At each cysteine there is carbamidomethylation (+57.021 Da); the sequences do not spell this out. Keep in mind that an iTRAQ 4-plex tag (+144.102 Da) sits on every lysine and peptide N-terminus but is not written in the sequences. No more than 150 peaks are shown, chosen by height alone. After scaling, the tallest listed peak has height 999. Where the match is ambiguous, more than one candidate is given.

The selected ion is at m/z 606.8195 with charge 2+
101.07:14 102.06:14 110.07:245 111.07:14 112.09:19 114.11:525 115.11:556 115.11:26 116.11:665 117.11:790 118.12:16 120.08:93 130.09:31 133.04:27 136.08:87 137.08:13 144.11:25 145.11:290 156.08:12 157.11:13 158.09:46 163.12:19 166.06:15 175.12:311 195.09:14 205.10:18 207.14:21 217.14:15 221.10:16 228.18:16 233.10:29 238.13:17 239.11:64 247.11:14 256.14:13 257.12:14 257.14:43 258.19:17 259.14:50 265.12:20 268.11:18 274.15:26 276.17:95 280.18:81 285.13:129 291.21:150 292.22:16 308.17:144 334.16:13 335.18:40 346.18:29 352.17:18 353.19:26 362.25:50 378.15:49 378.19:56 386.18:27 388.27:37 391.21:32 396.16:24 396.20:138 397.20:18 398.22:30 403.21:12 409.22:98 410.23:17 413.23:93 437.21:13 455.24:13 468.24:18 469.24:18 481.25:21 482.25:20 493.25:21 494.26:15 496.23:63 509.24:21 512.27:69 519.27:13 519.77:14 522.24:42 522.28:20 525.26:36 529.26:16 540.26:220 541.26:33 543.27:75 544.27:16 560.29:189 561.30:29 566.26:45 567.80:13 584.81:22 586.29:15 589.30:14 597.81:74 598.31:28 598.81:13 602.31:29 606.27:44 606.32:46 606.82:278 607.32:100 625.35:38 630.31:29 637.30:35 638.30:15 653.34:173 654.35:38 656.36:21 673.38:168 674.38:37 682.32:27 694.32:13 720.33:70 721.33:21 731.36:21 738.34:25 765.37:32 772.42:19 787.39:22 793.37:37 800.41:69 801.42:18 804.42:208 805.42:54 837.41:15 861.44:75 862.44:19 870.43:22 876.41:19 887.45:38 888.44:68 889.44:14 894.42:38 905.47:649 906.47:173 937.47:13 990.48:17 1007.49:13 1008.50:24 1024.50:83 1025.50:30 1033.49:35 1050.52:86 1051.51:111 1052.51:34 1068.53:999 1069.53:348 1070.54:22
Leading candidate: YTMIFHTR
Conf.: 99%
Mods: only the fixed ones
Elemental formula: C53[13C]3H85N14[15N]O13S
Calculated monoisotopic mass: 1211.6243 Da
Mass error: +0.1 ppm
Explained intensity: 68%
Bonds covered: 7 of 7
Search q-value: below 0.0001
Source protein: Beta-1,4-galactosyltransferase 4 (B4galt4, Q9JJ04)
Position in protein: 284-291
Species: Mus musculus
Measured neutral mass: 1211.624 Da
Identified fragments:
* 117.11 = reporter ion
* 116.11 = reporter ion
* 905.47 = y7
* 115.11 = reporter ion
* 114.11 = reporter ion
* 175.12 = y1
* 145.11 = cleaved tag
* 606.82 = prec^2
* 110.07 = Imm-H
* 540.26 = b3
* 804.42 = y6
* 560.29 = y4
* 906.47 = y7 13C
* 653.34 = b4
* 673.38 = y5
* 308.17 = b1
* 396.20 = y3-NH3
* 285.13 = int(FH)
* 607.32 = prec^2 13C
* 409.22 = b2
* 276.17 = y2
* 413.23 = y3
* 120.08 = Imm-F
* 136.08 = Imm-Y
* 280.18 = a1
* 543.27 = y4-NH3
* 597.81 = prec-H2O^2
* 800.41 = b5
* 512.27 = a3
* 888.44 = y7-NH3
* 239.11 = int(HT)
* 805.42 = y6 13C
* 259.14 = y2-NH3
* 158.09 = y1-NH3
* 257.14 = int(FH-CO)
* 522.24 = b3-H2O
* 625.35 = a4
* 887.45 = y7-H2O
* 654.35 = b4 13C
* 674.38 = y5 13C
* 541.26 = b3 13C
* 391.21 = b2-H2O
* 398.22 = int(IFH)
* 233.10 = int(TM)
* 346.18 = int(TMI)
* 561.30 = y4 13C
* 598.31 = prec-H2O^2 13C
* 386.18 = int(FHT)
* 115.11 = reporter ion
* 787.39 = y6-NH3
* 493.25 = int(TMIF)
* 656.36 = y5-NH3
* 112.09 = Imm-R-NH3
* 772.42 = a5
* 205.10 = int(TM-CO)
* 801.42 = b5 13C
* 397.20 = y3-NH3 13C
* 410.23 = b2 13C
* 221.10 = int(HT-H2O)
* 529.26 = int(MIFH)
* 118.12 = reporter ion 13C
* 544.27 = y4-NH3 13C
* 889.44 = y7-NH3 13C
* 519.77 = b7^2
* 111.07 = Imm-H 13C
* 598.81 = prec-H2O^2 13C2
* 157.11 = y1-H2O
* 937.47 = b6
* 137.08 = Imm-Y 13C

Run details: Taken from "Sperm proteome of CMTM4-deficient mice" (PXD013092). Sampled organism(s): Mus musculus. Conditions of this sample: material: sperm; itraq mix: Cmtm4 knockout and wild type. Protein cleavage by trypsin. The instrument in this experiment was Q Exactive.